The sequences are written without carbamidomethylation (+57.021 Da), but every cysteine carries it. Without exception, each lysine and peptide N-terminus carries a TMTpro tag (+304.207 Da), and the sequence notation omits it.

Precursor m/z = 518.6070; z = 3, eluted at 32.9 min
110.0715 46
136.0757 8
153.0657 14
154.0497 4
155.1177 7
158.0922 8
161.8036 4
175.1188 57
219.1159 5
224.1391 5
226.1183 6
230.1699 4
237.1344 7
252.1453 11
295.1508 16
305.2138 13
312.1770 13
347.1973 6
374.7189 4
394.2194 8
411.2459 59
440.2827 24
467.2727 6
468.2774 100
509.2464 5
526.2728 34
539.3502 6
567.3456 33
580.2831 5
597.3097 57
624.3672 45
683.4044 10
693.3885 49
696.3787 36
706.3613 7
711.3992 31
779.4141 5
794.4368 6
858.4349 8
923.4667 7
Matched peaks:
y1 +R	175.1188
y2 +H	312.1770
y3 +V	411.2459
y4 +D	526.2728
y5 +A	597.3097
y6 +V	696.3787
b1 +Y	468.2774
b2 +V	567.3456
b3 +G	624.3672
b4 +S	711.3992
b5 +M(ox)	858.4349
y1-NH3	158.0922
y2-NH3	295.1508
y3-NH3	394.2194
y4-NH3	509.2464
y5-NH3	580.2831
y7-CH4SO	779.4141
y9-CH4SO	923.4667
b4-H2O	693.3885
b5-CH4SO	794.4368
a1	440.2827
a2	539.3502
a4	683.4044
int(VH)	237.1344
imm H	110.0715
imm Y	136.0757
cleaved tag	305.2138
Matches:
* YVGSM(ox)VADVHR (prob. 0.99)
PTMs: oxidation on M5
Chemical formula: C61[13C]7H109N17[15N]2O20S
Calculated monoisotopic mass: 1552.7993 Da
Precursor error: -0.1 ppm
Bonds covered: 10 of 10
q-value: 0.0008
Measured neutral mass: 1552.799 Da
Order taken from the database: none

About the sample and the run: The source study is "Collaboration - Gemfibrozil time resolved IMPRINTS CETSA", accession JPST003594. The sample was taken from Homo sapiens. The digestion used trypsin. Tandem mass spectra were obtained on Q Exactive by means of HCD fragmentation.